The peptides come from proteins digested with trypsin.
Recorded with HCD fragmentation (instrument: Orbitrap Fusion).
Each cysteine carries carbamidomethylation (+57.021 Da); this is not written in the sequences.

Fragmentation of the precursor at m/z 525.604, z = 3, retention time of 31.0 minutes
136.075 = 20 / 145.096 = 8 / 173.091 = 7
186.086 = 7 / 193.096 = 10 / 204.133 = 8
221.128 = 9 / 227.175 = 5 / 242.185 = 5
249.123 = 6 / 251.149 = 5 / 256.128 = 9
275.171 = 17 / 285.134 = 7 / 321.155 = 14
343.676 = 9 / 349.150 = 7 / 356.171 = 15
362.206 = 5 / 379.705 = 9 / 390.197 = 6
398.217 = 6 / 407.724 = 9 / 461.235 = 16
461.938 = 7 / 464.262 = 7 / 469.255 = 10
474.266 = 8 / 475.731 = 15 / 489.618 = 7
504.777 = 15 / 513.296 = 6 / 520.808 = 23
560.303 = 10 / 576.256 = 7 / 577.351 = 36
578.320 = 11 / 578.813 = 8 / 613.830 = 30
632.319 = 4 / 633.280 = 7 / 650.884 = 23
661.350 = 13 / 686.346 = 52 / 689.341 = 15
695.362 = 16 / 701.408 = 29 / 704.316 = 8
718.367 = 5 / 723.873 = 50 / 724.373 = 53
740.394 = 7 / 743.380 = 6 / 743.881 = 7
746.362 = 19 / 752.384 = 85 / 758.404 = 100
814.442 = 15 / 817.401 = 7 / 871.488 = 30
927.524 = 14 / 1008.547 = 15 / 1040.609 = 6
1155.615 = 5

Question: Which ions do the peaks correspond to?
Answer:
  204.133 y2 +GK
  275.171 y3 +A
  390.197 y4 +D
  461.235 y5 +A
  560.303 y6 +V
  661.350 y7 +T
  758.404 y8 +P
  379.705 y8++
  871.488 y9 +L
  1008.547 y10 +H
  504.777 y10++
  1155.615 y11 +F
  613.830 y12++ +A
  695.362 y13++ +Y
  723.873 y14++ +G
  752.384 y15++ +G
  186.086 b3 +AGG
  349.150 b4 +Y
  704.316 b7 +AFH
  817.401 b8 +L
  740.394 y8-H2O
  743.380 y15-H2O++
  321.155 a4
  251.149 HL internal
  285.134 FH internal
  356.171 AFH internal
  398.217 FHL internal
  469.255 AFHL internal
  136.075 imm(Y)
  724.373 y14++ isotope
  743.881 y15-H2O++ isotope

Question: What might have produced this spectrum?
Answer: AGGYAFHLPTVADAGK [high, 99%]

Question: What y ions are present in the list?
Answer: y2, y3, y4, y5, y6, y7, y8, y9, y10, y11, y12, y13, y14 and y15.

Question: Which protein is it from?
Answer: Uncharacterized protein (FEAC_09450, A0A0D8FVC6), residues 654 to 669.